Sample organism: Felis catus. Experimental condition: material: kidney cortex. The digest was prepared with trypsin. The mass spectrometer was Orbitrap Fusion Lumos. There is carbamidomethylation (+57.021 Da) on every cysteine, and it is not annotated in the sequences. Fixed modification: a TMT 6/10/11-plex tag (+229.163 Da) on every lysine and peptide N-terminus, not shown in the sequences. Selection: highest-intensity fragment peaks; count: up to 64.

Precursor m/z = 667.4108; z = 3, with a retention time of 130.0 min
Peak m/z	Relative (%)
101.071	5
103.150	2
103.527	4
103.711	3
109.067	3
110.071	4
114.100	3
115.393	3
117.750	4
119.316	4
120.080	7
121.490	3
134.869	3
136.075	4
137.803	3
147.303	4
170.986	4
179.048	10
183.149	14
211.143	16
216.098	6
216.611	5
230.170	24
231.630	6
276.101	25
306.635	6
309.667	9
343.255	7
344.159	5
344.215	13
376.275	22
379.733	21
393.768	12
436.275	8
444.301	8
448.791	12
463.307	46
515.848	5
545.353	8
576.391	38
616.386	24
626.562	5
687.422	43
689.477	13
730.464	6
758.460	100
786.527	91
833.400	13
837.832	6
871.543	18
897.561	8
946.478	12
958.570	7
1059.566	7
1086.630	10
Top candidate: TLTAAAISGAQPLLSK
Reliability: 0.99
Modifications: only the fixed ones; Formula: C84[13C]8H160N20[15N]2O26; Mass error: +1.1 ppm; Share of listed intensity explained: 71%; From protein: Perilipin (PLIN3, A0ABI8AS21); Location: 75-90; Protein's organism: Felis catus; Precursor neutral mass: 1999.211 Da; Order taken from the database: T1-L2, G9-A10
Fragment ions: {"376.28": "y1", "463.31": "y2", "576.39": "y3", "689.48": "y4", "786.53": "y5", "393.77": "y5++", "444.30": "b2", "545.35": "b3", "616.39": "b4", "687.42": "b5", "758.46": "b6", "871.54": "b7", "958.57": "b8", "1086.63": "b10", "897.56": "y6-NH3", "448.79": "y6-H2O++", "730.46": "a6", "183.15": "PL-CO internal", "211.14": "PL internal", "216.10": "SGA internal", "344.16": "SGAQ internal", "101.07": "imm. Q", "230.17": "tag ion"}